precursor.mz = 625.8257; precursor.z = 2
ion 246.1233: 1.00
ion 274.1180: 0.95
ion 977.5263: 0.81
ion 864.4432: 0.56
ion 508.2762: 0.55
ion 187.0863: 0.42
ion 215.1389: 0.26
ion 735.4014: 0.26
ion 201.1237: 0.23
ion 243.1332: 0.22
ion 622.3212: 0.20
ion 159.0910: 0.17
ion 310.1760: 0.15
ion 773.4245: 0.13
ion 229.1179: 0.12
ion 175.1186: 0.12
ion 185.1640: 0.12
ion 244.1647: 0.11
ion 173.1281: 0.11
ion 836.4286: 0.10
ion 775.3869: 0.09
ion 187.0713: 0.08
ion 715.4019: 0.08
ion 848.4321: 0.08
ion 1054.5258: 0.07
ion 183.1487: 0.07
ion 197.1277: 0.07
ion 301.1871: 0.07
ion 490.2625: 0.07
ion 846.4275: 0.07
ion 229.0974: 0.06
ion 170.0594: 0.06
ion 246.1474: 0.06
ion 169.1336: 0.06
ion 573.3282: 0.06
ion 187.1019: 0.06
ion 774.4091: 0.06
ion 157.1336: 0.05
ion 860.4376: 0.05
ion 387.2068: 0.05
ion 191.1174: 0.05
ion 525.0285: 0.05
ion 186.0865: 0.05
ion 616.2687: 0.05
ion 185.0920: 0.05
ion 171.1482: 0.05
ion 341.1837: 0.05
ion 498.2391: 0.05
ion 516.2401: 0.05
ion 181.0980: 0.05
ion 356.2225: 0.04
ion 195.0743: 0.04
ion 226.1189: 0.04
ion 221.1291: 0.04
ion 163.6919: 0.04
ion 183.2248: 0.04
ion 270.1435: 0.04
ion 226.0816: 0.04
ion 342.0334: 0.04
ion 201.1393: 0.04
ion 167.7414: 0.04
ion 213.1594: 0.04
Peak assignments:
159.0910 imm. W
215.1389 LE-28 internal
243.1332 LE internal
246.1233 a2
274.1180 b2
310.1760 y2
387.2068 b3
490.2625 y4-18
498.2391 b4-18
508.2762 y4
516.2401 b4
622.3212 y5
735.4014 y6
846.4275 y7-18
864.4432 y7
977.5263 y8
Best candidate: SWLELNPTYK 0.99
Modifications: none; Monoisotopic mass: 1249.6343 Da; Precursor mass error: +2.0 ppm; Cleavages seen: 6 of 9; Protein match: Tryptophan--tRNA ligase (trpS, O67115); Protein positions: 100-109; Species: Aquifex aeolicus

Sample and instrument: The biological material was derived from Aquifex aeolicus. Sample details: strain: VF5; material: cells; medium: SME mineral medium with thiosulfate under H2/CO2; time: late exponential phase; extract: total protein extract (5% SDS), S-Trap digestion. Enzyme: trypsin. Run on Q Exactive, fragmented with HCD.